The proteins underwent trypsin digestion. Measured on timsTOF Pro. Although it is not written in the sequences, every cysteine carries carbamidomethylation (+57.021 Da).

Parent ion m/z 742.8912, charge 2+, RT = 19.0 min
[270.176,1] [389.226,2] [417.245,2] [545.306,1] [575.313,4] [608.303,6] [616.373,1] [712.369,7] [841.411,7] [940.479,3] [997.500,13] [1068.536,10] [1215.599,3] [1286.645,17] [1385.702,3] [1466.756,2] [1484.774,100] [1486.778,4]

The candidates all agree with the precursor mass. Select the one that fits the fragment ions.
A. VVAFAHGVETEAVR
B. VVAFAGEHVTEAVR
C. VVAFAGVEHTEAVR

C fits best.

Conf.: 0.99
Labelled peaks:
  270.176 b3
  417.245 b4
  545.306 b6
  575.313 y5
  608.303 y11^2
  712.369 y6
  841.411 y7
  940.479 y8
  997.500 y9
  1068.536 y10
  1215.599 y11
  1286.645 y12
  1385.702 y13
  1484.774 precursor